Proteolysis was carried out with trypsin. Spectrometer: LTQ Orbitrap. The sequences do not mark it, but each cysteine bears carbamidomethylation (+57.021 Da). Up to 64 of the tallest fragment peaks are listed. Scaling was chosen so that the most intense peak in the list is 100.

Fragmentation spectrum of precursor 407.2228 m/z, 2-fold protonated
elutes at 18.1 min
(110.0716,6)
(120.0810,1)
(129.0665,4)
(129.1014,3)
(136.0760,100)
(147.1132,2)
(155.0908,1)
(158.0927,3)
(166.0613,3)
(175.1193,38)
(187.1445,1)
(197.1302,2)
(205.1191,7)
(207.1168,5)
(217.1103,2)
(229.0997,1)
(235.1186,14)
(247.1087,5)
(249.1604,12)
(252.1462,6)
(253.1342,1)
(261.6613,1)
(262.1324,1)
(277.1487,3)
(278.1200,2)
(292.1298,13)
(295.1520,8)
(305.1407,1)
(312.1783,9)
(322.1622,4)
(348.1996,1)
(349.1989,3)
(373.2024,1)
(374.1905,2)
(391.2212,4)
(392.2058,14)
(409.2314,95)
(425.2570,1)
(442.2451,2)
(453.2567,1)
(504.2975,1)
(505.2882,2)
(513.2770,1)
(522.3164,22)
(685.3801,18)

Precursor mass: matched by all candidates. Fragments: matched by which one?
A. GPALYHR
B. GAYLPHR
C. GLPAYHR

GAYLPHR (B). The counts of b and y ions that match are 2 for A, 8 for B and 2 for C.

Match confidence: confident
Fragment annotation: 110.07 (H immonium); 129.07 (b2+); 136.08 (Y immonium); 158.09 (y1-NH3+); 175.12 (y1+); 235.12 (internal-PH); 261.66 (y4++); 292.13 (b3+); 295.15 (y2-NH3+); 312.18 (y2+); 391.22 (y3-H2O+); 392.21 (y3-NH3+); 409.23 (y3+); 505.29 (y4-NH3+); 522.32 (y4+); 685.38 (y5+)